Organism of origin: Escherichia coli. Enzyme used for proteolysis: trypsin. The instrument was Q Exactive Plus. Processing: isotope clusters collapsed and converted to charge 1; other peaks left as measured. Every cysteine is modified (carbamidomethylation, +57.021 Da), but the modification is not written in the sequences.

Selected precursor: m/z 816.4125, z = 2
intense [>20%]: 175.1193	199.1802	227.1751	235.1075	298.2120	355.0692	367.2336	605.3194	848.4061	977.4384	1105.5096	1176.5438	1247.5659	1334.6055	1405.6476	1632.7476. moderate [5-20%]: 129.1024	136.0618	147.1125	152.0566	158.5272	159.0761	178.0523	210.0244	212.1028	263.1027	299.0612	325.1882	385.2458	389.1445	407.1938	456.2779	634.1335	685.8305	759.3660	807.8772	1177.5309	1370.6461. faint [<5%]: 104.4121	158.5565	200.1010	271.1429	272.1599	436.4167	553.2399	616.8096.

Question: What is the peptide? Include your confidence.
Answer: LLASAAQENEPFWR - high, 99%

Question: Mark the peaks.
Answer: 159.0761 (int AS); 175.1193 (y1+); 199.1802 (a2+); 200.1010 (int AQ); 227.1751 (b2+); 272.1599 (int LAS); 298.2120 (b3+); 367.2336 (b4-H2O+); 385.2458 (b4+); 456.2779 (b5+); 605.3194 (y4+); 848.4061 (y6+); 977.4384 (y7+); 1105.5096 (y8+); 1176.5438 (y9+); 1247.5659 (y10+); 1334.6055 (y11+); 1405.6476 (y12+)

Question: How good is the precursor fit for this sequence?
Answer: The calculated value is m/z 816.4125, and the resulting error is +0.1 ppm.